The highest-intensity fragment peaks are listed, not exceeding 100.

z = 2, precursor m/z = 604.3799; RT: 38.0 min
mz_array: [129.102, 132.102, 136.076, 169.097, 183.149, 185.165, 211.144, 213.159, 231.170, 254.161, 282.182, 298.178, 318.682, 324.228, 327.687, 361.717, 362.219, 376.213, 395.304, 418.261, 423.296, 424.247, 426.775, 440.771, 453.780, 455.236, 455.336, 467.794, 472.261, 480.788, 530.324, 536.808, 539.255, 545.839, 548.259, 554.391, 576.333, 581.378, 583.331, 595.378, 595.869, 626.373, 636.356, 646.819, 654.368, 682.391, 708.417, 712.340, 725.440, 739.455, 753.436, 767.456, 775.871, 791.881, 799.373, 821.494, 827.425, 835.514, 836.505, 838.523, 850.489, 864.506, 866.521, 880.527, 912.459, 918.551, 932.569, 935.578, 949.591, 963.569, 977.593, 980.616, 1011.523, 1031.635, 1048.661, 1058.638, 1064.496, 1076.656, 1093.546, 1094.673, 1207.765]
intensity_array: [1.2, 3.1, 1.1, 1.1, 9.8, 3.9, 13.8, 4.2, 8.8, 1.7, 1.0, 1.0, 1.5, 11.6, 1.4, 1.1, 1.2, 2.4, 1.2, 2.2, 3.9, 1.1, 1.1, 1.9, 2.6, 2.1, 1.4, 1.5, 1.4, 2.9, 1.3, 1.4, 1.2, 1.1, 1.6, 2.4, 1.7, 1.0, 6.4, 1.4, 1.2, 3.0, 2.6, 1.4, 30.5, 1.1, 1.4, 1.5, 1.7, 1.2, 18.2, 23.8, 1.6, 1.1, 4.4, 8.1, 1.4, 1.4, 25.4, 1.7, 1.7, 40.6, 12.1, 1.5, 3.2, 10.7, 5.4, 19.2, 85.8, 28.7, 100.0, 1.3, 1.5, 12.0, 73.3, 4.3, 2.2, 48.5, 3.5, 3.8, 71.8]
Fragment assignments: y1+ at 132.102, y2-H2O+ at 213.159, y2+ at 231.170, b2+ at 254.161, int(APL) at 282.182, b6-H2O++ at 318.682, int(PLL) at 324.228, b6++ at 327.687, b7++ at 376.213, int(PLLV) at 423.296, b8-NH3++ at 424.247, b4+ at 455.236, b9-NH3++ at 480.788, b10-NH3++ at 530.324, y5+ at 554.391, b5+ at 583.331, prec-H2O++ at 595.378, prec-NH3++ at 595.869, a6+ at 626.373, b6-H2O+ at 636.356, b6+ at 654.368, a8+ at 836.505, b8+ at 864.506, a9+ at 949.591, b9+ at 977.593, a10+ at 1048.661, b10-H2O+ at 1058.638, b10+ at 1076.656
Sequences that fit:
#1 RPSNKAPLLVL	99%
Modifications: none | Chemical formula: C55H98N16O14 | Precursor mass error: +0.3 ppm | Bond coverage: 8 of 10 | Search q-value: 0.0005 | From protein: Histone-lysine N-methyltransferase EHMT1 (EHMT1, Q9H9B1) | Protein positions: 564-574 | Measured neutral mass: 1206.745 Da

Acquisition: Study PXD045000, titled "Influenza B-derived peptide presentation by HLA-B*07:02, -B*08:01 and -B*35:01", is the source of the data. Taxonomy: Homo sapiens. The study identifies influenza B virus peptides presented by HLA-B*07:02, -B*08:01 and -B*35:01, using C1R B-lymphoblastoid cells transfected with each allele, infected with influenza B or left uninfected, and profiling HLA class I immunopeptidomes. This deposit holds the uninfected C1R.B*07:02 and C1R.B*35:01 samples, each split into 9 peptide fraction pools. Sample details: strain: C1R.B*07:02; material: B-lymphoblastoid cells; genotype: transfected with HLA-B*07:02; treatment: uninfected; extract: HLA class I peptides immunopurified with W6/32 antibody; fraction: pool 5. The peptides were measured without protease digestion. The measurements were made on Q Exactive.